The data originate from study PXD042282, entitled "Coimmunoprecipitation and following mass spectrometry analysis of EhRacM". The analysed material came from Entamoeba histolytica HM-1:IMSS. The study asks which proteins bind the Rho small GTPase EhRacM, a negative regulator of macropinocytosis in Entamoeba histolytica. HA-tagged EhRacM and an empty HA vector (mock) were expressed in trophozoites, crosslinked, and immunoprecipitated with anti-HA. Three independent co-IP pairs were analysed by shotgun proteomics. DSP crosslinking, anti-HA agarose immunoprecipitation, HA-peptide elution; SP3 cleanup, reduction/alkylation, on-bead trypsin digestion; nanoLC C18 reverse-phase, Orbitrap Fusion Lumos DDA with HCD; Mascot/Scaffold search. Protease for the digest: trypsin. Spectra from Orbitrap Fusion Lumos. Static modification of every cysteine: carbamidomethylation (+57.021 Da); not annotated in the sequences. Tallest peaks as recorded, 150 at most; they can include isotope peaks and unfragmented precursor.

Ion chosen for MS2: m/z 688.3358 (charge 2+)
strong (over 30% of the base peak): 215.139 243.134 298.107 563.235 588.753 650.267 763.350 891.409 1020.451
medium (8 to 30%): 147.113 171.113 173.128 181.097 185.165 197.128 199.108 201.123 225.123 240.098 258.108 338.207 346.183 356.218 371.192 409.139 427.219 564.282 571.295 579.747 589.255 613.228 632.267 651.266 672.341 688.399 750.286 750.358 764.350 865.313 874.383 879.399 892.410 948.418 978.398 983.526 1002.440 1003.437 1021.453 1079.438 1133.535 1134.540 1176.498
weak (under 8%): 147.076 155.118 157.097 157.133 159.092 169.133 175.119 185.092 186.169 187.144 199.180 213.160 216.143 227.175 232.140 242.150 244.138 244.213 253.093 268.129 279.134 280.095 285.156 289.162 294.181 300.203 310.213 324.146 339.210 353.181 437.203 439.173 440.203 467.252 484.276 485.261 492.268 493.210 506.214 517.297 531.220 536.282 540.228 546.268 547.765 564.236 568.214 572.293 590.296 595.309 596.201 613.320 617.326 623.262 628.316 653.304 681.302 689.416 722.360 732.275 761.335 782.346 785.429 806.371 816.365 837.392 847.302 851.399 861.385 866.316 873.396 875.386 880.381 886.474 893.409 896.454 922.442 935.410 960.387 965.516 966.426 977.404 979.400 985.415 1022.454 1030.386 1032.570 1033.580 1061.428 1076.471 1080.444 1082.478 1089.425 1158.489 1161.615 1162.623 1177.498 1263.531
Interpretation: ELIEQLSGCGGGR - secure, 99%
Modified residues: only the fixed ones; Chemical formula: C55H94N18O21S; Bond coverage: 11 of 12; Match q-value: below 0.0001; From protein: C_GCAxxG_C_C family protein (EHI_005970, C4M2N2)
Interpreted peaks:
  175.119 y1
  232.140 y2
  289.162 y3
  346.183 y4
  506.214 y5
  563.235 y6
  650.267 y7
  763.350 y8
  891.409 y9
  1020.451 y10
  1133.535 y11
  243.134 b2
  356.218 b3
  485.261 b4
  613.320 b5
  873.396 y9-H2O
  874.383 y9-NH3
  437.203 y9-H2O++
  1002.440 y10-H2O
  225.123 b2-H2O
  338.207 b3-H2O
  467.252 b4-H2O
  595.309 b5-H2O
  215.139 a2
  173.128 int. LS-CO
  199.180 int. LI-CO
  201.123 int. LS
  227.175 int. LI
  240.098 int. EQ-H2O
  242.150 int. QL
  258.108 int. EQ
  353.181 int. IEQ-H2O
  371.192 int. IEQ
  484.276 int. LIEQ
  216.143 a2 isotope
  244.138 b2 isotope
  339.210 b3-H2O isotope
  564.236 y6 isotope
  651.266 y7 isotope
  764.350 y8 isotope
  875.386 y9-NH3 isotope
  892.410 y9 isotope
  893.409 y9 2nd isotope
  1003.437 y10-H2O isotope
  1021.453 y10 isotope
  1022.454 y10 2nd isotope
  1134.540 y11 isotope
Probable co-eluting peptide: KTCTVSEEFPTITPNQGR (3+, m/z 689.01): y5 571.295, b5 590.296, y6 672.341, y7 785.429, b7 806.371, y8 886.474, b8 935.410, y9 983.526, b9 1082.478